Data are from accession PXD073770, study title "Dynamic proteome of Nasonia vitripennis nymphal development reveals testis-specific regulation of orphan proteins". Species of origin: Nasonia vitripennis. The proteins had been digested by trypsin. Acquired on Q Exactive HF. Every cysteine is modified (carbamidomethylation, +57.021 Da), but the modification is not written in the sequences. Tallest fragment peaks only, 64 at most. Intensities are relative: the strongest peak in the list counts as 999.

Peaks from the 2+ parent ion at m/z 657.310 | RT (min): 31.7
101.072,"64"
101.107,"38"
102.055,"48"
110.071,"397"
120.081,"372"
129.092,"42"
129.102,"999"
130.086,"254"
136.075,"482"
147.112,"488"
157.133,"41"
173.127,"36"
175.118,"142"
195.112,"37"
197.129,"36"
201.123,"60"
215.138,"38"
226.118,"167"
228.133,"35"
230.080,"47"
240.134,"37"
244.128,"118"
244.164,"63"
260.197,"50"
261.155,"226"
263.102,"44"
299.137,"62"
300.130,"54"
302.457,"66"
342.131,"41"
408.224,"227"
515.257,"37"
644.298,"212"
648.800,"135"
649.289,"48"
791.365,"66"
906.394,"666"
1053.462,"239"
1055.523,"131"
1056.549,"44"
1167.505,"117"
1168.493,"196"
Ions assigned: [(101.107, "immonium K"), (102.055, "immonium E"), (120.081, "immonium F"), (129.102, "y1-H2O"), (130.086, "y1-NH3"), (147.112, "y1"), (244.128, "y2-NH3"), (261.155, "y2"), (263.102, "FD internal"), (408.224, "y3"), (515.257, "b5"), (644.298, "b6"), (648.800, "precursor-NH3 2+"), (791.365, "b7"), (906.394, "b8"), (1053.462, "b9"), (1167.505, "b10")]
Peptide: RATGEEFDFNK [confident, 99%]
Calculated monoisotopic mass: 1312.6048 Da; Explained intensity: 64%; Bond coverage: 6 of 10; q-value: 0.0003; Neutral mass: 1312.605 Da